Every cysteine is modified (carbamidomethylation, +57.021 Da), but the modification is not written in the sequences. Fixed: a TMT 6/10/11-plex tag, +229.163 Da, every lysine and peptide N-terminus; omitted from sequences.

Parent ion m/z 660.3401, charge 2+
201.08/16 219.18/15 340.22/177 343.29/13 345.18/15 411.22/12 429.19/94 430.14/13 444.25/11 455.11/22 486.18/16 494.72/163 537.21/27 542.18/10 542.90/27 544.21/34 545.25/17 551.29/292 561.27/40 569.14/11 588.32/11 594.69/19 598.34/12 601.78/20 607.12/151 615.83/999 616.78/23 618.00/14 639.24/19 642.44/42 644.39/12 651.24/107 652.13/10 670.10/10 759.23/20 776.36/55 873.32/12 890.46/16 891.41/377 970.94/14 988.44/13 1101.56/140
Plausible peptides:
1) LSMTNDPLEA | firm
Modified residues: only the fixed ones; Formula: C53[13C]4H95N12[15N]O20S; Precursor mass error: +1.1 ppm; Explained intensity: 28%; Source protein: Ornithine transcarbamylase, mitochondrial (Otc, P11725); Position in protein: 244-253; Species: Mus musculus; Neutral mass: 1318.666 Da; Specificity: one end was not made by the enzyme
Peak annotations: y4 = 429.19, y4 isotope = 430.14, y5 = 544.21, b3 = 561.27, p-H2O^2 = 651.24, b5 = 776.36, b6 = 891.41, b7 = 988.44, b8 = 1101.56

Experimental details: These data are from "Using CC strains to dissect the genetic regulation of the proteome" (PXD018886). Organism of origin: Mus musculus. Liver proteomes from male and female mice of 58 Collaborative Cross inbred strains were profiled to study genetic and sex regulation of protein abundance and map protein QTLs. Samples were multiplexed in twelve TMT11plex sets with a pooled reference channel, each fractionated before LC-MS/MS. Experimental condition: material: liver; strain: Collaborative Cross inbred strains (mixed); mixed: 10 Collaborative Cross mice of both sexes plus pooled reference channel. Enzyme: trypsin. Instrument used: Orbitrap Fusion Lumos. Fragmentation used: CID. MS2 resolution: low (0.5 m/z tolerance).